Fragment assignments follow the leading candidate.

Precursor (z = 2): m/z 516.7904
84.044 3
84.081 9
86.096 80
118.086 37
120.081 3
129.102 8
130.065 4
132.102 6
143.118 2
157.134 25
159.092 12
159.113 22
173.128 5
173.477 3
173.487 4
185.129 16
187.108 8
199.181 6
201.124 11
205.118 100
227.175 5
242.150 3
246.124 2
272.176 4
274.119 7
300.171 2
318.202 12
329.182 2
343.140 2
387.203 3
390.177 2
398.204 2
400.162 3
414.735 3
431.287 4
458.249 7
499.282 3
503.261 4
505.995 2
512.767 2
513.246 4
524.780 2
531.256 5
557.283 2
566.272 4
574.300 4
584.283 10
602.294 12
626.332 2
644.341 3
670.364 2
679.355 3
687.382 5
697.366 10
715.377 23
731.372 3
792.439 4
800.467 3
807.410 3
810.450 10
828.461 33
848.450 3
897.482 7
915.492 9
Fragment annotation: 86.096 -> imm(L/I) | 118.086 -> y(1)+ | 157.134 -> a(2)+ | 159.092 -> imm(W) | 173.128 -> internal-IS-CO | 185.129 -> b(2)+ | 187.108 -> y(2)-H2O+ | 199.181 -> internal-II-CO | 201.124 -> internal-IS | 205.118 -> y(2)+ | 227.175 -> internal-II | 242.150 -> b(3)+ | 246.124 -> internal-SW-CO | 272.176 -> internal-WI-CO | 274.119 -> internal-SW | 300.171 -> internal-WI | 318.202 -> y(3)+ | 329.182 -> b(4)+ | 387.203 -> internal-SWI | 398.204 -> b(5)-H2O+ | 431.287 -> y(4)+ | 574.300 -> a(6)+ | 584.283 -> b(6)-H2O+ | 602.294 -> b(6)+ | 687.382 -> a(7)+ | 697.366 -> b(7)-H2O+ | 715.377 -> b(7)+ | 800.467 -> a(8)+ | 810.450 -> b(8)-H2O+ | 828.461 -> b(8)+ | 848.450 -> y(8)+ | 897.482 -> b(9)-H2O+ | 915.492 -> b(9)+
Leading candidate: ALGSSWIISV 99%
Elemental formula: C48H77N11O14 | Share of listed intensity explained: 79% | Bond coverage: 7 of 9 | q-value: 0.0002 | Protein match: Focal adhesion kinase 1 (PTK2, Q05397) | Residues: 261-270 | Precursor neutral mass: 1031.566 Da | Residues whose order the peaks leave open: A1-L2, S5-W6

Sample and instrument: In terms of species, the sample is from Homo sapiens. Sample conditions: run type: fraction series; strain: SK-N-MC expressing HLA-A*02:01; material: cells; health: Ewing sarcoma; treatment: interferon gamma; dose: 100 IU/mL; time: 24 h; extract: HLA class I peptides (bb7.2 immunoprecipitation); fraction: 6. Digestion: none; peptides measured without protease treatment. Fragmentation was carried out by HCD, with Orbitrap Fusion as the instrument.